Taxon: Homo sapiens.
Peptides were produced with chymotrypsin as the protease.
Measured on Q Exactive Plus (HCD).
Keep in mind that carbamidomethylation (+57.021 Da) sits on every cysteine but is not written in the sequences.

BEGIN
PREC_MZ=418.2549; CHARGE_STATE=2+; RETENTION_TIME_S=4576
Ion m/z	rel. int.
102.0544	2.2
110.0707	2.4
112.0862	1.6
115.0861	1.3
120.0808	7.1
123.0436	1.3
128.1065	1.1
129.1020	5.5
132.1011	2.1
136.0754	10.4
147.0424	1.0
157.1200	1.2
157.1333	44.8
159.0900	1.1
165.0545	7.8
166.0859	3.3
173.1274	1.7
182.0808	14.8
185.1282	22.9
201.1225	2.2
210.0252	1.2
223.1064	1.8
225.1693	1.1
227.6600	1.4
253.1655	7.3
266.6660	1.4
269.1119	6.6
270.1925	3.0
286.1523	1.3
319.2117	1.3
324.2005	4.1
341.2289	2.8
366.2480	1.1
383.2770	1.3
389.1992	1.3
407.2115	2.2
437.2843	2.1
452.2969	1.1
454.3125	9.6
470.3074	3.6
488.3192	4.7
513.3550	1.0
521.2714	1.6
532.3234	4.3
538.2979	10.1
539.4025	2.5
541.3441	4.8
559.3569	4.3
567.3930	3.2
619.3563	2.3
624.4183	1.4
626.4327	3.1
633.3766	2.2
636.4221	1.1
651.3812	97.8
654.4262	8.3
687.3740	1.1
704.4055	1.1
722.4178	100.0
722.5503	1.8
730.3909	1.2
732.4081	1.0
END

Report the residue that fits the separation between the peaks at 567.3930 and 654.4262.
Subtraction gives 87.0332, which matches the residue mass of serine (S) (87.0320).

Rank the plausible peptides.
LALRISY
How sure: firm

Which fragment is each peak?
112.0862 is imm. R-17, 136.0754 is imm. Y, 157.1333 is a2, 173.1274 is IS-28 internal, 182.0808 is y1, 185.1282 is b2, 201.1225 is IS internal, 227.6600 is b4^2+, 269.1119 is y2, 270.1925 is LR internal, 341.2289 is ALR internal, 383.2770 is LRI internal, 437.2843 is b4-17, 454.3125 is b4, 470.3074 is LRIS internal, 521.2714 is y4-17, 538.2979 is y4, 539.4025 is a5, 567.3930 is b5, 626.4327 is a6, 633.3766 is y5-18, 636.4221 is b6-18, 651.3812 is y5, 654.4262 is b6, 704.4055 is y6-18, 722.4178 is y6